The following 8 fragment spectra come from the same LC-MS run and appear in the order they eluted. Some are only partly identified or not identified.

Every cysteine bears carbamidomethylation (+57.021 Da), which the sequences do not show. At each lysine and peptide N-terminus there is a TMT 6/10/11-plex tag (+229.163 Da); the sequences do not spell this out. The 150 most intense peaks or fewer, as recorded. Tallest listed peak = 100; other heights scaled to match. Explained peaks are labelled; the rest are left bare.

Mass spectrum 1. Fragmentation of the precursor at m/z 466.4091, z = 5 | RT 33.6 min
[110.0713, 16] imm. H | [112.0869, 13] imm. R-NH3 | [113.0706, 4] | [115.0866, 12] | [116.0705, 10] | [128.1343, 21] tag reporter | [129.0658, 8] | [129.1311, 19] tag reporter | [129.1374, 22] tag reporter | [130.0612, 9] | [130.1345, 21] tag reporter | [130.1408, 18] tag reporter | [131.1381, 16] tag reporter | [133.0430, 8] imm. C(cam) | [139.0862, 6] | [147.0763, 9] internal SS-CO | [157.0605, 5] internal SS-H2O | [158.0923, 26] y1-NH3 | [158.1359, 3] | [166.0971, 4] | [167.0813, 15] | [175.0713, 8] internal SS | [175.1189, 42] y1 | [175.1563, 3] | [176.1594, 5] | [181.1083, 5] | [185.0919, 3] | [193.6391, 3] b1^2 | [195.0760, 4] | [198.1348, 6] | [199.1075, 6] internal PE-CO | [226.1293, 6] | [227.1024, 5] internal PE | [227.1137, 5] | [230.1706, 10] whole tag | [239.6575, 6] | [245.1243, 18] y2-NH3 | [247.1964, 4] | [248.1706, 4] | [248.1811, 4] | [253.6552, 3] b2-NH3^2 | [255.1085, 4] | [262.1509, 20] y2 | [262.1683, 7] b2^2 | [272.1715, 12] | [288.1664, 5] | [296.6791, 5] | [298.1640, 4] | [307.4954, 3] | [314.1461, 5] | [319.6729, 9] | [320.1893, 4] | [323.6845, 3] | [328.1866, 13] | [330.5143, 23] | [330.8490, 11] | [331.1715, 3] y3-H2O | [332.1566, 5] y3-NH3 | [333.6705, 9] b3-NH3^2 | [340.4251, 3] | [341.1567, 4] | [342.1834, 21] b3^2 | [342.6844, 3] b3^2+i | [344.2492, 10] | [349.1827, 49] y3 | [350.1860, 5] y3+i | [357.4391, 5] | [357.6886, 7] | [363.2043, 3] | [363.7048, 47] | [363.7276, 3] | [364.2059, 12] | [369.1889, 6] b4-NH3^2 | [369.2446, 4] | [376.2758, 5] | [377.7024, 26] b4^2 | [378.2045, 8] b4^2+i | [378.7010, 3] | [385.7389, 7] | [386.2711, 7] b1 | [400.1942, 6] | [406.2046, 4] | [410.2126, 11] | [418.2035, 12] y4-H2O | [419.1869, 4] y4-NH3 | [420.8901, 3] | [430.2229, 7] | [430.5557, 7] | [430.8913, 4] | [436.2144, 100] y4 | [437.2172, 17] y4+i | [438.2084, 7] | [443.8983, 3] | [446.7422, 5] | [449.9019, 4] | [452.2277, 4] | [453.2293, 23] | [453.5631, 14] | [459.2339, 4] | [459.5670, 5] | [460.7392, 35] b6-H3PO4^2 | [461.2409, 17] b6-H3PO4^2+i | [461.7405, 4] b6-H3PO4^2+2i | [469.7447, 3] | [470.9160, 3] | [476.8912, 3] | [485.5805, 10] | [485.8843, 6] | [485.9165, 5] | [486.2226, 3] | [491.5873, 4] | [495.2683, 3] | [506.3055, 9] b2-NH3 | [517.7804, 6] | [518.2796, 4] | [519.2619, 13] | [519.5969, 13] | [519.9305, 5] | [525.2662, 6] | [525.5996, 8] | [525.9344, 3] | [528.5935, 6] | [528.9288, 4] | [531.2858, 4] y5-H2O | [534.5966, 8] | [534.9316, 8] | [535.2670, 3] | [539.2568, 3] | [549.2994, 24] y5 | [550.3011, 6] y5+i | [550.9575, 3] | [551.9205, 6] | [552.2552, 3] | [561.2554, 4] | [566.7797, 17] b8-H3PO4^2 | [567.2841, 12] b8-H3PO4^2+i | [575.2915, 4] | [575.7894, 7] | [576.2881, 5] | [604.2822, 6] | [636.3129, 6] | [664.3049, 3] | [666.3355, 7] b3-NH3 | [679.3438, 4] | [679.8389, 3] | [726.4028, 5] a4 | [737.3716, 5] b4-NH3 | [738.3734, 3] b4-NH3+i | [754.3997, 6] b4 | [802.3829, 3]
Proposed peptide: RHCAPS(+79.97)PDRS(+79.97)PELSSSR
P(correct): 99%
Explained intensity: 54%
Order not fixed by the main ion series: P5-E12

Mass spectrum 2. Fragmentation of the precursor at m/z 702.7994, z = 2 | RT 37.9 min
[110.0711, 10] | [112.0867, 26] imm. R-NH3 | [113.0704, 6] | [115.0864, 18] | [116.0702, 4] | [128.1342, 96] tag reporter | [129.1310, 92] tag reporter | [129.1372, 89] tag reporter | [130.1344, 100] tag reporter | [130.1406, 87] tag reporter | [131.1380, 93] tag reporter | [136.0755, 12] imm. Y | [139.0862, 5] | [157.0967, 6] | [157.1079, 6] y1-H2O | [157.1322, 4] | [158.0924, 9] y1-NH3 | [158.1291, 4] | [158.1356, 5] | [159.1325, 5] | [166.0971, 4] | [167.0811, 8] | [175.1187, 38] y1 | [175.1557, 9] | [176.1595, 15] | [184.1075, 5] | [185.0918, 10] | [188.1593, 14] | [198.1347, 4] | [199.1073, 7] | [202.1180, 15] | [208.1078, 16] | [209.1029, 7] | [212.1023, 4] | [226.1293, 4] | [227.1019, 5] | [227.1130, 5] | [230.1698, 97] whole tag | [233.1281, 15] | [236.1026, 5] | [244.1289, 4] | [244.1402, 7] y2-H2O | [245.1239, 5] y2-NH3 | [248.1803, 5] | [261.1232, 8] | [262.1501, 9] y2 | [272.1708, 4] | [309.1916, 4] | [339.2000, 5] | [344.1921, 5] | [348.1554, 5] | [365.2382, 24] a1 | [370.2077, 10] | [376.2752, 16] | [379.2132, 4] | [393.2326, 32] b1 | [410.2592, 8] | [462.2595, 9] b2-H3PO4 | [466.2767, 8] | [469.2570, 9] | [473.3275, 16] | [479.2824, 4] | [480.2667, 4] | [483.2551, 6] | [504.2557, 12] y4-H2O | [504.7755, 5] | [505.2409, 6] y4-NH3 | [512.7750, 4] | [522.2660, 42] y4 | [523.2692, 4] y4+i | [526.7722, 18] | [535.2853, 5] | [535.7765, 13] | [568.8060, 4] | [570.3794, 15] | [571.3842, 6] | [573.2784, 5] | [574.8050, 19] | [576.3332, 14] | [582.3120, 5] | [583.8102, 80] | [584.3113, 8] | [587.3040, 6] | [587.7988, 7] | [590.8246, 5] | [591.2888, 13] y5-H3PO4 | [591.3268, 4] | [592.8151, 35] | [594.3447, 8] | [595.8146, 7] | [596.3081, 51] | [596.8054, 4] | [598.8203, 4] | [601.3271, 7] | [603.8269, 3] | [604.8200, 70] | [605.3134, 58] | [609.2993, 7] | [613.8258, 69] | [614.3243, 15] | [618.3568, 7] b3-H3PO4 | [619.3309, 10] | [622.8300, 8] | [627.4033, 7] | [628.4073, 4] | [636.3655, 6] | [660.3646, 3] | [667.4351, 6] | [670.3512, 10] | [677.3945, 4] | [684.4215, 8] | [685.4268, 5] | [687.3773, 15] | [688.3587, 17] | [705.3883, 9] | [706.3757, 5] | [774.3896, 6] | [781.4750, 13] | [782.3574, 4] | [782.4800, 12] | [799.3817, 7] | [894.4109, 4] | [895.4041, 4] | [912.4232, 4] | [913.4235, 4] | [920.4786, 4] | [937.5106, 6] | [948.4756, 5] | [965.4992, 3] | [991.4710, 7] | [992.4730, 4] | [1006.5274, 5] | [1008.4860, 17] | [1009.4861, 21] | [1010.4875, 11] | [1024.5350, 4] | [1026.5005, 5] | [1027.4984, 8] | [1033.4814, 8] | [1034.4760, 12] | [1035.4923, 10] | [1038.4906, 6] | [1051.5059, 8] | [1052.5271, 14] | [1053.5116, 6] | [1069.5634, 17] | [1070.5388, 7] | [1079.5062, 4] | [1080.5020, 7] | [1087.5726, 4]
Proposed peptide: YS(+79.97)RS(+79.97)PYSR
P(correct): 95%
Explained intensity: 42%
Order not fixed by the main ion series: S2-S4, P5-Y6

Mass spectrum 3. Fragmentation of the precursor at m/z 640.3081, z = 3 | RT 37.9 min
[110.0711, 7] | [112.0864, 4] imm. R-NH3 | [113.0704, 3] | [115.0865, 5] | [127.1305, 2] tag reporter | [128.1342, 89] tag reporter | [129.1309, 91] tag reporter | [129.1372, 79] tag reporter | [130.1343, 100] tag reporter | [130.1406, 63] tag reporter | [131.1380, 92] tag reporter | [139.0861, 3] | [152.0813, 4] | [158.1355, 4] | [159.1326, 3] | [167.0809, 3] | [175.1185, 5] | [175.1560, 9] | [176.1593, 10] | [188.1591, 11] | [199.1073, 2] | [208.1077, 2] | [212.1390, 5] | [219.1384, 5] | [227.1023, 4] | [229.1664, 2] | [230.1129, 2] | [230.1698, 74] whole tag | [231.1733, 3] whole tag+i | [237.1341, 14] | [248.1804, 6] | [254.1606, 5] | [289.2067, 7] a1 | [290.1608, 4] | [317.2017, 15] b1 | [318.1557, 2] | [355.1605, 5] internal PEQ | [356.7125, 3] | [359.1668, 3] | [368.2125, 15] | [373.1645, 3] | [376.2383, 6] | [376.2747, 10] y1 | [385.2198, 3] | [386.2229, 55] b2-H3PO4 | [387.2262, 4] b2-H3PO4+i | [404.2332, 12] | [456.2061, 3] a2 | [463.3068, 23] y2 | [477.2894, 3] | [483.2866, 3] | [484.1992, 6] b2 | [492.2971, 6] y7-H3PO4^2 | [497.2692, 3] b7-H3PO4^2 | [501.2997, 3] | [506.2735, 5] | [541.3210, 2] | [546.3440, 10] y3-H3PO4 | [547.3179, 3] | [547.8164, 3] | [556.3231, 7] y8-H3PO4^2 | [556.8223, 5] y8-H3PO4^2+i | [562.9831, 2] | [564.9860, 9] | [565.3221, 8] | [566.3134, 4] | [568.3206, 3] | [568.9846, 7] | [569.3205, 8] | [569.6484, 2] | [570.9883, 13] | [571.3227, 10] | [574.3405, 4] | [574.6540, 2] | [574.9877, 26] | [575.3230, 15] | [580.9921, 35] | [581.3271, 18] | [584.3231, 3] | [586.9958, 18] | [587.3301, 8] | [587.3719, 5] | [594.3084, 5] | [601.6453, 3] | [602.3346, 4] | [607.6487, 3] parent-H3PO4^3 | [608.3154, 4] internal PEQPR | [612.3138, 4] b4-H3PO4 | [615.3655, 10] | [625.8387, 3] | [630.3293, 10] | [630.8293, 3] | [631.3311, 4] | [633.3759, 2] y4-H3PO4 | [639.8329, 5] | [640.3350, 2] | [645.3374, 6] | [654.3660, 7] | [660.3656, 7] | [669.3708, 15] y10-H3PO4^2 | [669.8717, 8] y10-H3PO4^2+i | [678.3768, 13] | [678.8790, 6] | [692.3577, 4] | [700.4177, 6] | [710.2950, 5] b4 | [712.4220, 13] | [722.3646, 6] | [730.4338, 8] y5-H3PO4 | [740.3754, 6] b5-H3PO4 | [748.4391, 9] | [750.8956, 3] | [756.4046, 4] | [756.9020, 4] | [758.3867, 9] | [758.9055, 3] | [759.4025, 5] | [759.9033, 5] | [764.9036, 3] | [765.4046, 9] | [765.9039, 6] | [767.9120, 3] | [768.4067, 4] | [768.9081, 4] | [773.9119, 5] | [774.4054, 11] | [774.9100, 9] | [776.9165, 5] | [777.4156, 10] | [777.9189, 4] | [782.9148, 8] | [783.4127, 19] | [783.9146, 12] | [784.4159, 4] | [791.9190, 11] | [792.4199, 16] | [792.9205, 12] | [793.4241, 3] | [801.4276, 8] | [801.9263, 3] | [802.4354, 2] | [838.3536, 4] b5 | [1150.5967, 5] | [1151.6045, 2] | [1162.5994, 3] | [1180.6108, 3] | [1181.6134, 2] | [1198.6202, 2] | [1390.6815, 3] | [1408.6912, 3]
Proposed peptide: SS(+79.97)PEQPRPST(+79.97)SK
P(correct): 85%
Alternatives: SS(+79.97)PEQPRPS(+79.97)TSK 15%
Same sequence; the site is what is uncertain.
Explained intensity: 53%
Order not fixed by the main ion series: P3-E4, P6-T10

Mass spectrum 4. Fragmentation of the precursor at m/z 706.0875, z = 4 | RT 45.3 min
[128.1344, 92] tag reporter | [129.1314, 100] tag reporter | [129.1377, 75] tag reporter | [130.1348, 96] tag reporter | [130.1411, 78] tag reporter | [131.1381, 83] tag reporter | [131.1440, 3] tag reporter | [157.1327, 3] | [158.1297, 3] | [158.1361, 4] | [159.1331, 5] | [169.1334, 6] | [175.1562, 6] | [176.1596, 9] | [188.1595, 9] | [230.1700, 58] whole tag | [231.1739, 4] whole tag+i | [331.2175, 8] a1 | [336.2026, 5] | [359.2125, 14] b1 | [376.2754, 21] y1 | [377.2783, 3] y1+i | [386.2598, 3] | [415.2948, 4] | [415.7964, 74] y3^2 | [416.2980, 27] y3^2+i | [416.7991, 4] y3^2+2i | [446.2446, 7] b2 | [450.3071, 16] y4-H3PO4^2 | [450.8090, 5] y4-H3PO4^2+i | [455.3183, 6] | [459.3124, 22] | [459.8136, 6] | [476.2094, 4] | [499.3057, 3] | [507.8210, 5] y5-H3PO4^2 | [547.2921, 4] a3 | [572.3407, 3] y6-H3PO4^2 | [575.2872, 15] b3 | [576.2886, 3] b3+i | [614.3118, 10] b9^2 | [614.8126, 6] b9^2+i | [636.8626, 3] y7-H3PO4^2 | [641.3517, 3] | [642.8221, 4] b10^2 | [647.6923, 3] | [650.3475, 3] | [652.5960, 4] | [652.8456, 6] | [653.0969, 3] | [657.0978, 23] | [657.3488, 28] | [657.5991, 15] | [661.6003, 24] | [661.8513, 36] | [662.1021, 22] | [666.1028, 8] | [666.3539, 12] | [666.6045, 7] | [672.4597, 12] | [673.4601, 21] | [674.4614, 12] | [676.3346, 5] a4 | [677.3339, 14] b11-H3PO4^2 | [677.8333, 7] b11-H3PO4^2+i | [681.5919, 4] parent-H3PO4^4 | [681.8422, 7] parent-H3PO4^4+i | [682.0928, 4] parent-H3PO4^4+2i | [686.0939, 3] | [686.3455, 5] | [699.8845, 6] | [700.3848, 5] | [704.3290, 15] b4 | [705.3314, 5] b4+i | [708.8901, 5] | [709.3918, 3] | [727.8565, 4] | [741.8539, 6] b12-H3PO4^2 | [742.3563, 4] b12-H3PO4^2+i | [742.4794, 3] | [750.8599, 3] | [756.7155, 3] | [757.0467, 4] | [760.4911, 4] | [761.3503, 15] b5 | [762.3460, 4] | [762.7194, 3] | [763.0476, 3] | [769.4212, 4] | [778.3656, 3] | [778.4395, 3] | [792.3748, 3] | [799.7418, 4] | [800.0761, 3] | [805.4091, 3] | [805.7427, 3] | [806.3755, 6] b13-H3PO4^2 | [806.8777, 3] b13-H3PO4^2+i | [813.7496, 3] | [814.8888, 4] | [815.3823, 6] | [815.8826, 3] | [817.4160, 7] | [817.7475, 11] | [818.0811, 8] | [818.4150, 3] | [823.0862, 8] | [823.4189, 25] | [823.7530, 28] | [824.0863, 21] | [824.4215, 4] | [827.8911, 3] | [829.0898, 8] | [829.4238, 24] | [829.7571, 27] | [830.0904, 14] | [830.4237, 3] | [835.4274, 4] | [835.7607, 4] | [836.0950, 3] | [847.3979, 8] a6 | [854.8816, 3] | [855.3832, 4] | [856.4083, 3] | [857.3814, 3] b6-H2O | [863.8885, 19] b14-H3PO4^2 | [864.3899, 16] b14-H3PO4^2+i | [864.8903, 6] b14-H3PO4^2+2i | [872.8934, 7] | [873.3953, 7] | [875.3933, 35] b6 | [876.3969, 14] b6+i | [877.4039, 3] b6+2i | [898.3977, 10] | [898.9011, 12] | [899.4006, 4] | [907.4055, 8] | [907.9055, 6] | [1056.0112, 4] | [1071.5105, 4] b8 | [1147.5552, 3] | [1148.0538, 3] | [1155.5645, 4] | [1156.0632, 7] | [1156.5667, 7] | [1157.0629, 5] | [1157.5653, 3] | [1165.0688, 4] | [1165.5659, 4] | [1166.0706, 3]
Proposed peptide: ESEEGNPVRGS(+79.97)EEDS(+79.97)PKK
P(correct): 99%
Explained intensity: 58%
Order not fixed by the main ion series: P7-V8, S11-S15, P16-K17

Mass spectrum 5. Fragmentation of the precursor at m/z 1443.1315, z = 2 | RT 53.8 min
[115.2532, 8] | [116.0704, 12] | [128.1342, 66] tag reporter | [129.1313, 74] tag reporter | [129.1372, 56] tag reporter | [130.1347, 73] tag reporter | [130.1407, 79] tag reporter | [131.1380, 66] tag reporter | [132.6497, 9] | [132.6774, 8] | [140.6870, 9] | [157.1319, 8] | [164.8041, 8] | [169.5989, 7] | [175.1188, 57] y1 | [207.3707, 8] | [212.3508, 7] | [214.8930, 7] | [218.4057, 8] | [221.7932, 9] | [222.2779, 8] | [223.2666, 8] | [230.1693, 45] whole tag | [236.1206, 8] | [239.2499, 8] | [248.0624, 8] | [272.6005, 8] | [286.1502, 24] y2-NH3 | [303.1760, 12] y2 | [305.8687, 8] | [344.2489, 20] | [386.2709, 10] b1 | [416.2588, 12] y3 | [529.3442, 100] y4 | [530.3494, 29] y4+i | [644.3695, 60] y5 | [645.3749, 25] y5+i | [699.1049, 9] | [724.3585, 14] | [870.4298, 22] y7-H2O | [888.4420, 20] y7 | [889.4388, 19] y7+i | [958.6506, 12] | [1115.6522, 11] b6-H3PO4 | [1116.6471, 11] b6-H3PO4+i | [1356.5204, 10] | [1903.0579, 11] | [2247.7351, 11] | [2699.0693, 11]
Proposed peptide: RKTSS(+79.97)DDES(+79.97)EEDEDDLLQR
P(correct): 35%
Alternatives: RKTS(+79.97)SDDES(+79.97)EEDEDDLLQR 30%; RKT(+79.97)SSDDES(+79.97)EEDEDDLLQR 25%
Same sequence; the site is what is uncertain.

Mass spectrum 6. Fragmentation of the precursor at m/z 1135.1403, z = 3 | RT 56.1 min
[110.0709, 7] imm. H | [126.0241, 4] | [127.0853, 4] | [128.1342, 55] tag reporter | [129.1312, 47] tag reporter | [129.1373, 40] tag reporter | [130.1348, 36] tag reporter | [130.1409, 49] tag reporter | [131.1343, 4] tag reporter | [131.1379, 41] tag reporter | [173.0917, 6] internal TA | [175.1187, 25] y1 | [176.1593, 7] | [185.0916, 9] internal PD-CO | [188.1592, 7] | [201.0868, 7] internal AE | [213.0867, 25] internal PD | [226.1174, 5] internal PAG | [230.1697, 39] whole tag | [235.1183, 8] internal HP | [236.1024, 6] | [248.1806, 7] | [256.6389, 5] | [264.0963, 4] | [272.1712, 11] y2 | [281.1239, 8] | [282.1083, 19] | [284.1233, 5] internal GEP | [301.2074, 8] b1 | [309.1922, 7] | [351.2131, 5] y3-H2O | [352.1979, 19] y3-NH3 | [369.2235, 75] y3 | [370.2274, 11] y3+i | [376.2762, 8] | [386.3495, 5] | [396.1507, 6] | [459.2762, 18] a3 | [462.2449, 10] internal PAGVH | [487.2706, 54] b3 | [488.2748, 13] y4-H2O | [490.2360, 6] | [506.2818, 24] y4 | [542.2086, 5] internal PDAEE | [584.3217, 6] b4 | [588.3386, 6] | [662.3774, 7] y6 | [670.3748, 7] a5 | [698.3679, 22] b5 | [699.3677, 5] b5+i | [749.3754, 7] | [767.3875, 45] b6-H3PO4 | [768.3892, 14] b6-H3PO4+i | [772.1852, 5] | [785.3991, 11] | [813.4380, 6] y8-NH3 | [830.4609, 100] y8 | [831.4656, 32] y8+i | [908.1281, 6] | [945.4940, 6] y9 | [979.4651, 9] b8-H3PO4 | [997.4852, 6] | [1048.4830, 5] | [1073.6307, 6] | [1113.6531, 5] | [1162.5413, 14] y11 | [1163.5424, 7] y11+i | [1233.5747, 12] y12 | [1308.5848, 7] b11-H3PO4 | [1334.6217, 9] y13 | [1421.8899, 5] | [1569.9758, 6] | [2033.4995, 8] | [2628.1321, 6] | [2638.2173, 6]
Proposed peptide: AGEPNS(+79.97)PDAEEANS(+79.97)PDVTAGCDPAGVHPPR
P(correct): 98%
Explained intensity: 83%
Order not fixed by the main ion series: G2-E3, S6-V17, G20-C21, P23-A24, G25-V26

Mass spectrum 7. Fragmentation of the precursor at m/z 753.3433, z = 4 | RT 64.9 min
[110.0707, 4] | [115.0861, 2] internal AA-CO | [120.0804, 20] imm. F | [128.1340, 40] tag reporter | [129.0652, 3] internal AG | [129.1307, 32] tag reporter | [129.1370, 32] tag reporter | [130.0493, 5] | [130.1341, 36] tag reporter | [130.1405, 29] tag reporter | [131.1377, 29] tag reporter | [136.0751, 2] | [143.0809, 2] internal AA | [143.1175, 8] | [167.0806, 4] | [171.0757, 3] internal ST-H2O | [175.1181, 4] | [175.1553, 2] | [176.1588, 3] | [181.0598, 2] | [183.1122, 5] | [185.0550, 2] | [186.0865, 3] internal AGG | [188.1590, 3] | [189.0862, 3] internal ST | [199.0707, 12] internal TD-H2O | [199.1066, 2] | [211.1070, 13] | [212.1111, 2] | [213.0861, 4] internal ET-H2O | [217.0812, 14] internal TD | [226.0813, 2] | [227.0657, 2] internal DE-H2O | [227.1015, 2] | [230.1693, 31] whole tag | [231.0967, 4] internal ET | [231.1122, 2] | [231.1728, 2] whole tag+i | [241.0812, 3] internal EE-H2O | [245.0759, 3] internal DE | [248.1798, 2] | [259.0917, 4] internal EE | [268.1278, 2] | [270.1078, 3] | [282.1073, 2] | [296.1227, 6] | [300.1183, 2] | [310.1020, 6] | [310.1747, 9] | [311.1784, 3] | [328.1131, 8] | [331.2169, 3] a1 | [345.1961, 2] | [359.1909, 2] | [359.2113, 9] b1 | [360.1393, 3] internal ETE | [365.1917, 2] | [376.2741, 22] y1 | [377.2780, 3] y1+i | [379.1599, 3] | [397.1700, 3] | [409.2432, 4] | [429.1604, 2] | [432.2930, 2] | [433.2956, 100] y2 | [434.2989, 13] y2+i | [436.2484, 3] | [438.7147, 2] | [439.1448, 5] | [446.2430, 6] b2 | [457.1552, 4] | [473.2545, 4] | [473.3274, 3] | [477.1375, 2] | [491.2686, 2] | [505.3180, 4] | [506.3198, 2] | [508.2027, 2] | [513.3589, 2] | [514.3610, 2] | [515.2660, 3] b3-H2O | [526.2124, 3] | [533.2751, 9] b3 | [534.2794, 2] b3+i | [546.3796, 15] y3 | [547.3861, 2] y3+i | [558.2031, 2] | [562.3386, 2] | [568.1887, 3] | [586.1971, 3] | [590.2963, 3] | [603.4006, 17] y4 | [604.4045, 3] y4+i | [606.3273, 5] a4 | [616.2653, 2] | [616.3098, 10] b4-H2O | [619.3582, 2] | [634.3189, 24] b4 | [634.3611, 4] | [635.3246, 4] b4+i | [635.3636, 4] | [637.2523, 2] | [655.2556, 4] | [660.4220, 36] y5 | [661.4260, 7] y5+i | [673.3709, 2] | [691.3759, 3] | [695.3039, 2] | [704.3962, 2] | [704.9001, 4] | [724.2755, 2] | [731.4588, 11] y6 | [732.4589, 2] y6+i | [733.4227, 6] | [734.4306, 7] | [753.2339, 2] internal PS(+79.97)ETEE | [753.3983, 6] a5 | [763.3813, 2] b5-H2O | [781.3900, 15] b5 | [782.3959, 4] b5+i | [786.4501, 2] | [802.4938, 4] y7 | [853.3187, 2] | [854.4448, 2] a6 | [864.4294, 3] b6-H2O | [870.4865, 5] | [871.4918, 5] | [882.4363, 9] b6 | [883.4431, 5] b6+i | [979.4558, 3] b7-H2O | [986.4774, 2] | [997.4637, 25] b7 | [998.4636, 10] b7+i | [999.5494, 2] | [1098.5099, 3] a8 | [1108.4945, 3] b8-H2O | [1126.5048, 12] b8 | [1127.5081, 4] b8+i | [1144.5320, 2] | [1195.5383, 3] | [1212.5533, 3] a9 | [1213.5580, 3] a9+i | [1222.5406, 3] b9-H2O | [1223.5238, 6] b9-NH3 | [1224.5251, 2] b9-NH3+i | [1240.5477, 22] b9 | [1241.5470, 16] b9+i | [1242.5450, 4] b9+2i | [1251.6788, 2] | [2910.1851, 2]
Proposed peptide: ESSTFTDENPS(+79.97)ETEESEAAGGIGK
P(correct): 45%
Alternatives: ESSTFTDENPSETEES(+79.97)EAAGGIGK 35%; ESSTFTDENPSET(+79.97)EESEAAGGIGK 20%
Same sequence; the site is what is uncertain.

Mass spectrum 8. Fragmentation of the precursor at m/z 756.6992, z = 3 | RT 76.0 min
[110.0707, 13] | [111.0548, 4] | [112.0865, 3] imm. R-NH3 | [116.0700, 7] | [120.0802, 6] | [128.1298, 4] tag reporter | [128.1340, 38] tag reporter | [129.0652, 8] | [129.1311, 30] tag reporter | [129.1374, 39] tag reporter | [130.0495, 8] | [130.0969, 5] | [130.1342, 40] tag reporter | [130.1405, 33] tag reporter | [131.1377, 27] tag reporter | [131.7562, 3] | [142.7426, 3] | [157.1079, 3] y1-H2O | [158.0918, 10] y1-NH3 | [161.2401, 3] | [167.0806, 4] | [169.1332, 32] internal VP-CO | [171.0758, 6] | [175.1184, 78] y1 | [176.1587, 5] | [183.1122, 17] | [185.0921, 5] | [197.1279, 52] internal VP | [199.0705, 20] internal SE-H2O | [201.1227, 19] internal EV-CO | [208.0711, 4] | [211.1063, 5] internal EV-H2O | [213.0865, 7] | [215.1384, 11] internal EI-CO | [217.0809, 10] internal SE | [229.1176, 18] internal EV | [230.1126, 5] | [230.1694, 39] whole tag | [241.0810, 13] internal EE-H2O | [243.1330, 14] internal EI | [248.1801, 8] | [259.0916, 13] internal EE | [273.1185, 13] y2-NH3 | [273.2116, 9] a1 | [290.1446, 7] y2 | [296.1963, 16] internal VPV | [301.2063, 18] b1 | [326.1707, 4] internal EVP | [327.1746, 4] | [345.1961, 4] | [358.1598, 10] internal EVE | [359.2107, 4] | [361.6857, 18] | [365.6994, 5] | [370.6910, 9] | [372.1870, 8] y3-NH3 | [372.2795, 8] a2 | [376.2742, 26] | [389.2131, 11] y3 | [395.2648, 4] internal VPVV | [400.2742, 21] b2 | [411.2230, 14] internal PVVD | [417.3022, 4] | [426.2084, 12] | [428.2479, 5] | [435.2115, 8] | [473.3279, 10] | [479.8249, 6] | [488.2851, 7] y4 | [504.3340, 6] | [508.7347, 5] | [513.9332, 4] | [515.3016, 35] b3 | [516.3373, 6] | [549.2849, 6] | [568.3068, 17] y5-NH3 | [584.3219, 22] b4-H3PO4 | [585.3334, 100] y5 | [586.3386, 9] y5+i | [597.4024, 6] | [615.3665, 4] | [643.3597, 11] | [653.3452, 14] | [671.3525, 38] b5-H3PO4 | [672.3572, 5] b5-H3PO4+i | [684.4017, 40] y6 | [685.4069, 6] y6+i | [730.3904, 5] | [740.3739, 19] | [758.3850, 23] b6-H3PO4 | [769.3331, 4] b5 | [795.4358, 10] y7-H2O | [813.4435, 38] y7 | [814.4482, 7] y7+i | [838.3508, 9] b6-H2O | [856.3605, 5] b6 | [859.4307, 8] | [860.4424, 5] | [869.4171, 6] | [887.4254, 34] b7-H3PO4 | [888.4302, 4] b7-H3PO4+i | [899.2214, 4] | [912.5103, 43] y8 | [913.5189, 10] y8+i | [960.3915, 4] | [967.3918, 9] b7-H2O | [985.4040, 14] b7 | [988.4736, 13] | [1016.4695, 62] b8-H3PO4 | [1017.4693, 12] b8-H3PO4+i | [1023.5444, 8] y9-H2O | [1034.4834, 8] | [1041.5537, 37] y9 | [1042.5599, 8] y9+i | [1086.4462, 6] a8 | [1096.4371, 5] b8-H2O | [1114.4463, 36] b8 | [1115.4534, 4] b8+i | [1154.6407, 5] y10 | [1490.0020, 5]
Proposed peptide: AVDS(+79.97)SSEEIEVEVPVVDR
P(correct): 90%
Alternatives: AVDSS(+79.97)SEEIEVEVPVVDR 5%
Same sequence; the site is what is uncertain.
Explained intensity: 78%
Order not fixed by the main ion series: S4-S5

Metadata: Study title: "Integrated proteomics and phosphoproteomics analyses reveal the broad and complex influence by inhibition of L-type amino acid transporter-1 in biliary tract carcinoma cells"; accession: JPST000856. Sample species: Homo sapiens. Sample conditions: strain: KKU-213; material: biliary tract cancer cells; extract: IMAC phosphopeptide enrichment. Enzyme: trypsin. MS used: Q Exactive.